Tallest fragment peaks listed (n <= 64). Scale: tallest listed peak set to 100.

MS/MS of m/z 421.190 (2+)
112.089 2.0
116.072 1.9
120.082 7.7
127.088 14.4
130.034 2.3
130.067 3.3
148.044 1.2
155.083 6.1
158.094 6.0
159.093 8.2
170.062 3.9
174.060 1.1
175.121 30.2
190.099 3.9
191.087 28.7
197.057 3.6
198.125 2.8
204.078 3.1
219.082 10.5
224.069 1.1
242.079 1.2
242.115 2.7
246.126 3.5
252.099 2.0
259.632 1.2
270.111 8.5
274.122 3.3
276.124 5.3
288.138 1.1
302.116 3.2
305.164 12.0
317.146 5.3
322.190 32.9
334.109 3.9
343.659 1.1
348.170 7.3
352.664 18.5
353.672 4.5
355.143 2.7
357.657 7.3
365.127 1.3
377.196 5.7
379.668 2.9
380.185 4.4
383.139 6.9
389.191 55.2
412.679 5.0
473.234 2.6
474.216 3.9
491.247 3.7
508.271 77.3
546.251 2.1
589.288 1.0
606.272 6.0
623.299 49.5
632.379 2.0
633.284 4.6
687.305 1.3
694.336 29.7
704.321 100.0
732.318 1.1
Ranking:
  M(ox)ADWFR 99%
Modifications: oxidation on M1 | Calculated mass: 840.3589 Da | Explained intensity: 61% | Bond coverage: 5 of 5
Fragment ions:
508.271,y(3)
389.191,parent-CH4SO^2+
623.299,y(4)
322.190,y(2)
175.121,y(1)
694.336,y(5)
191.087,a(2)
305.164,y(2)-NH3
219.082,b(2)
270.111,b(3)-CH4SO
159.093,immonium W
120.082,immonium F
155.083,b(2)-CH4SO
158.094,y(1)-NH3
606.272,y(4)-NH3
412.679,parent-NH3^2+
334.109,b(3)
491.247,y(3)-NH3
274.122,int DW-CO
302.116,int DW
112.089,immonium R-NH3

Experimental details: The sample derives from Homo sapiens. Peptides were generated by digestion with trypsin. MS/MS fragmentation: HCD.